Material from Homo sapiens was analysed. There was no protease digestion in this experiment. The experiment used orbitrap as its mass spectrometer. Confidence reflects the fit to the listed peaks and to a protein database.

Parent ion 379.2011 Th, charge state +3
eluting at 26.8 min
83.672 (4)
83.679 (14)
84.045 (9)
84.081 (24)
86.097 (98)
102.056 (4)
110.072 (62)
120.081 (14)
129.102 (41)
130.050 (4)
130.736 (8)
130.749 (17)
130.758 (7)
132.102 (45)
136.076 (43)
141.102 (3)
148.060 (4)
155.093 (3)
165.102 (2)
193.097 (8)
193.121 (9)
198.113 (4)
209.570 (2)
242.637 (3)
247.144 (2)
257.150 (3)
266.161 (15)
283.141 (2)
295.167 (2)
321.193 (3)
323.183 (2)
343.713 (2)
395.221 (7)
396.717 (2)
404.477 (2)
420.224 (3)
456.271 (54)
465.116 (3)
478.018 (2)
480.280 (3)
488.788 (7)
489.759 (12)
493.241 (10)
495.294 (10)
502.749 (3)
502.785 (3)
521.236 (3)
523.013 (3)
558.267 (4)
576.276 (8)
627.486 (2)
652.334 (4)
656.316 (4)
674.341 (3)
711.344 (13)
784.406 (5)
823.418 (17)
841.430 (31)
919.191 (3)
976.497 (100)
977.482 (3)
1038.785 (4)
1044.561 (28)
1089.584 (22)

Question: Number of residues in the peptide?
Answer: 10 residues in total.

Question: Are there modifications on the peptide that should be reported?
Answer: No modifications to list.

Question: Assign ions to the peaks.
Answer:
84.081 imm K-NH3
86.097 imm L/I
110.072 imm H
120.081 imm F
132.102 y1
136.076 imm Y
198.113 b3-H2O^2
242.637 b4^2
266.161 b2
295.167 y2
395.221 b3-H2O
480.280 y4
502.749 b9^2
652.334 y6
656.316 b6
784.406 b7
823.418 b8-H2O
841.430 b8

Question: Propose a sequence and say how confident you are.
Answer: HKFAGDKGYL (0.99)

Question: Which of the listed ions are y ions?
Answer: y1, y2, y4 and y6.

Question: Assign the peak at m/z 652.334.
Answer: The signal at m/z 652.334 corresponds to y6, namely the last 6 residues (GDKGYL), charge 1+.